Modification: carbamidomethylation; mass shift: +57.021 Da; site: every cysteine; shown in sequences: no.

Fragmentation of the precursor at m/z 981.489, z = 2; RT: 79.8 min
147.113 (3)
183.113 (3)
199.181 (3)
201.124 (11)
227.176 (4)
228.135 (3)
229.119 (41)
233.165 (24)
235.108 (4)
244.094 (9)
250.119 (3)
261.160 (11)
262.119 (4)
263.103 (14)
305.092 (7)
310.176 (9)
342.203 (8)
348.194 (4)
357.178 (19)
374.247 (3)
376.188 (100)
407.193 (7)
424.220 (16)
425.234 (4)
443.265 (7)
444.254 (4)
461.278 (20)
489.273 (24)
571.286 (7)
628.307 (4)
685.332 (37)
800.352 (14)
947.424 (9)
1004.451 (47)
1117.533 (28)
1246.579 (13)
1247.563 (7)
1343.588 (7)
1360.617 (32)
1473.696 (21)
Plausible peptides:
1. LDFIINELGFDGGFNYK (99%)
Modifications: none
Chemical formula: C93H132N20O27
Explained intensity: 93%
Backbone bonds with an ion: 15 of 16
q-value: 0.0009
From protein: Dehydrogenase FUB6 (SMACR_05844, A0A8S8ZIN7)
Residues: 198-214
Neutral mass: 1960.963 Da
Stretches of unproven order: L1-D2
Assignments: 376.188 b3 | 1004.451 y9 | 229.119 b2 | 685.332 y6 | 1360.617 y12 | 1117.533 y10 | 233.165 internal-FI-CO | 489.273 b4 | 1473.696 y13 | 461.278 a4 | 357.178 internal-INE | 424.220 y3 | 263.103 internal-DF | 800.352 y7 | 1246.579 y11 | 261.160 internal-FI | 201.124 a2 | 244.094 internal-NE | 310.176 y2 | 947.424 y8 | 1343.588 y12-NH3 | 407.193 y3-NH3 | 571.286 y4 | 235.108 internal-DF-CO | 348.194 a3 | 628.307 y5 | 262.119 internal-FN | 227.176 internal-II | 374.247 internal-FII | 228.135 internal-IN | 147.113 y1 | 199.181 internal-II-CO

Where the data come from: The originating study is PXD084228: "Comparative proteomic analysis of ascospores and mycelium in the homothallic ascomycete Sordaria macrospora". Taxonomy: Sordaria macrospora. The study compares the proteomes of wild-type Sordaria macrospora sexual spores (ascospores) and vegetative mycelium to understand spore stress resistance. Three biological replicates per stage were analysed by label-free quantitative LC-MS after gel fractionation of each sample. Sample conditions: genotype: wild type; medium: SWG medium. The digesting enzyme was trypsin. Acquisition: HCD on Q Exactive HF.